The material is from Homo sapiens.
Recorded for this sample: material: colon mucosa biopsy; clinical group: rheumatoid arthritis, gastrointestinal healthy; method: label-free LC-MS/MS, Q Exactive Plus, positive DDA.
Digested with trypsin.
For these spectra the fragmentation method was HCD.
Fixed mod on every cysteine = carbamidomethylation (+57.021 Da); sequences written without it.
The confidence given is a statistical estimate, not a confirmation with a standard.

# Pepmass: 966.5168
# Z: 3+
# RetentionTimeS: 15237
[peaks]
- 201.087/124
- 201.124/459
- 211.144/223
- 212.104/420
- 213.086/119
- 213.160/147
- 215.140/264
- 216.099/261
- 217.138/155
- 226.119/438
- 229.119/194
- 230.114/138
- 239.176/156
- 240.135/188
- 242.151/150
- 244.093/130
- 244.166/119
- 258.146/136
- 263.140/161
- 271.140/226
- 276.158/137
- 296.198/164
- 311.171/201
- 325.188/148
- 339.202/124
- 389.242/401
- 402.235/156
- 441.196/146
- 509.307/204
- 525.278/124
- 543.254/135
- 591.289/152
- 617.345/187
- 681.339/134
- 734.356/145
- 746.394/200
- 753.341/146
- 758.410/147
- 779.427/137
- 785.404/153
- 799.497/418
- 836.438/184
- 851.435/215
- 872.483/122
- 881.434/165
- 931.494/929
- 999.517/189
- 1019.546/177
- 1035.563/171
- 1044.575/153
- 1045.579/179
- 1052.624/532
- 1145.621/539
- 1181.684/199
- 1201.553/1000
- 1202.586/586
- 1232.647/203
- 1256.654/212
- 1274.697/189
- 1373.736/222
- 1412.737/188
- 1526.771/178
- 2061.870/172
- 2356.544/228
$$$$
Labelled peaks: 276.16 (y2), 389.24 (y3), 617.35 (y5), 931.49 (y7), 1044.58 (y8), 1145.62 (y9), 779.43 (b7), 836.44 (b8), 999.52 (b9), 1201.55 (b11), 258.15 (y2-H2O), 1256.65 (y10-NH3), 543.25 (int. LWQD), 1045.58 (y8 isotope)
Sequences that fit:
* LAIIHCAGYSDPILVQTLWQDIIEK selected as M+1, 80%
* LAIIHCAGYSDPILVQ[+0.9840]TLWQDIIEK, 10%
Organism: Homo sapiens